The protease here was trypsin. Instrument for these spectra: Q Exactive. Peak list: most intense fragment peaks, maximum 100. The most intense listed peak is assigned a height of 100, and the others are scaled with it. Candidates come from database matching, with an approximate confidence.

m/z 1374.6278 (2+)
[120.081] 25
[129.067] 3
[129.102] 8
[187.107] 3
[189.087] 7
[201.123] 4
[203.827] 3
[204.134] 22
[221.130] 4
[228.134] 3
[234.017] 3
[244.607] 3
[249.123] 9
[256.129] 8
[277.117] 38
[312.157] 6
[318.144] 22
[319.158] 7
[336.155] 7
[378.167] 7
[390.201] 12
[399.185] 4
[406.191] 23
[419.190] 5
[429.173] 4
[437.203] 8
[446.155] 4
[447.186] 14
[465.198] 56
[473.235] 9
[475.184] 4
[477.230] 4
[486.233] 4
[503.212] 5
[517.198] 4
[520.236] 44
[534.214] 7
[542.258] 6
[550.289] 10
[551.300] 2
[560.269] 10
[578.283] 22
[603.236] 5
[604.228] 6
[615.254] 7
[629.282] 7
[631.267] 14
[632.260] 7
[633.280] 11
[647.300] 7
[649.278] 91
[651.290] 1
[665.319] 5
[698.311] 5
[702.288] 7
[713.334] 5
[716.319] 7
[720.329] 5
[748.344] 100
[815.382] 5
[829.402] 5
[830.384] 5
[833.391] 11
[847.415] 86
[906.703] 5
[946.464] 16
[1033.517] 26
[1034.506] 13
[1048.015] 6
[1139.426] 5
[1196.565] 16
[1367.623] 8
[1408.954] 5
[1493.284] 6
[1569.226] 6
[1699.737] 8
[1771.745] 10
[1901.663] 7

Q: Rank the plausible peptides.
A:
- STFEISSVQASDEGNYSVVVENSDGK, near certain, 99%

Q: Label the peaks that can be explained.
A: [(204.134, "y2"), (319.158, "y3"), (406.191, "y4"), (520.236, "y5"), (649.278, "y6"), (748.344, "y7"), (847.415, "y8"), (1033.517, "y10"), (1196.565, "y11"), (1367.623, "y13"), (189.087, "b2"), (336.155, "b3"), (465.198, "b4"), (578.283, "b5"), (665.319, "b6"), (129.102, "y1-H2O"), (187.107, "y2-NH3"), (503.212, "y5-NH3"), (631.267, "y6-H2O"), (632.260, "y6-NH3"), (829.402, "y8-H2O"), (830.384, "y8-NH3"), (318.144, "b3-H2O"), (447.186, "b4-H2O"), (560.269, "b5-H2O"), (647.300, "b6-H2O"), (833.391, "b8-H2O"), (437.203, "a4"), (550.289, "a5"), (201.123, "int. IS"), (221.130, "int. TF-CO"), (228.134, "int. VQ"), (249.123, "int. TF"), (277.117, "int. FE"), (378.167, "int. TFE"), (390.201, "int. FEI"), (120.081, "imm. F")]

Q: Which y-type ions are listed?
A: y2, y3, y4, y5, y6, y7, y8, y10, y11 and y13.

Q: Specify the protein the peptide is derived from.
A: Titin (Ttn, A2ASS6), residues 34405 to 34430.

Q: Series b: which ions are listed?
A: b2, b3, b4, b5 and b6.